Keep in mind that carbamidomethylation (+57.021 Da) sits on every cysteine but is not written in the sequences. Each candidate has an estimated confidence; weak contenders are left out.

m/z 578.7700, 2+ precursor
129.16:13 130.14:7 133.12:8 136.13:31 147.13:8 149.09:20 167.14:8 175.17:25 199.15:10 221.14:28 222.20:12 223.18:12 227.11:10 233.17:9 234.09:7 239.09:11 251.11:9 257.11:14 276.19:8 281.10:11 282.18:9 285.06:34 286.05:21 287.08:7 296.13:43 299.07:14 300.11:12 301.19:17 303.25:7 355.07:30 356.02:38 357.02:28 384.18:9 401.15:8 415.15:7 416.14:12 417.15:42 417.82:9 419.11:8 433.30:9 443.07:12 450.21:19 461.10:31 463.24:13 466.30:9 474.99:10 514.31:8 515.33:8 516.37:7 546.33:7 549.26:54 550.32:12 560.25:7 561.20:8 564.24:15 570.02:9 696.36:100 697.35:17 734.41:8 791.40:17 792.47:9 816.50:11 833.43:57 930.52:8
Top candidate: CYHFVFQR
Posterior probability: 0.99
Alternative assignments: nothing close
Mass error: -2.5 ppm; Intensity explained: 46%; Bonds covered: 6 of 7; Protein match: Alpha-1,2-mannosyltransferase ALG9 (ALG9, Q9H6U8); Position in protein: 393-400; Protein's organism: Homo sapiens; Residues whose order the peaks leave open: C1-Y2
Fragment annotation: 133.12 -> a1, 136.13 -> imm(Y), 175.17 -> y1, 285.06 -> y2-H2O, 296.13 -> a2, 303.25 -> y2, 417.15 -> y6 2+, 443.07 -> b3-H2O, 450.21 -> y3, 461.10 -> b3, 549.26 -> y4, 550.32 -> y4 iso1, 570.02 -> p-H2O 2+, 696.36 -> y5, 697.35 -> y5 iso1, 833.43 -> y6

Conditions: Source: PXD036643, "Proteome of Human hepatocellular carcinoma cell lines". Derived from Homo sapiens. Sample details: run type: fraction series; strain: HCCLM3; material: cultured cells; health: hepatocellular carcinoma; medium: DMEM with 10% fetal bovine serum; extract: whole-cell lysate tryptic peptides, high-pH reversed-phase fractionated; fraction: 6. Protease: trypsin. The fragmentation method was HCD, and the measurements were made on Q Exactive HF. MS2 resolution: low (0.5 m/z tolerance).